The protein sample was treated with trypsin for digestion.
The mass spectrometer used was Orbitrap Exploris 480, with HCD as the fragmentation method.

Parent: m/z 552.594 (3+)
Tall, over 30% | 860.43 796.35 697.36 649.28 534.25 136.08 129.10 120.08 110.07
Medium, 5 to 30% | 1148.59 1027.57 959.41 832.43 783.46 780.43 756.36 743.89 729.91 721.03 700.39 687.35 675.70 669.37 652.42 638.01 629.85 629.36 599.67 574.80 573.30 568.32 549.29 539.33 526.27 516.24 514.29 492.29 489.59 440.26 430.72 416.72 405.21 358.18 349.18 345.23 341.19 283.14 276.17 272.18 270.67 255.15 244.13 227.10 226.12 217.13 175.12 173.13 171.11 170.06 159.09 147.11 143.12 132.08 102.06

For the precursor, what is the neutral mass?
1654.760 Da; that is (m/z − 1.00728) times 3.

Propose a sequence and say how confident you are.
GSGRPLEYFDEETR (confidence 99%)

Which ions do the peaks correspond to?
649.28 y(5), 136.08 immonium Y, 120.08 immonium F, 697.36 b(7), 796.35 y(6), 534.25 y(4), 860.43 b(8), 276.17 y(2), 175.12 y(1), 959.41 y(7), 405.21 y(3), 756.36 y(12)²⁺, 832.43 a(8), 669.37 a(7), 568.32 b(6), 358.18 b(4), 430.72 b(8)²⁺, 102.06 immonium E, 516.24 y(4)-H2O, 349.18 b(7)²⁺
Likely interfering peptide: WLDQRDKNKPFMLVVGHK/4 at m/z 553.55, with 147.11 y(1), 341.19 y(3), 440.26 y(4), 539.33 y(5), 652.42 y(6), 783.46 y(7), 1027.57 y(9)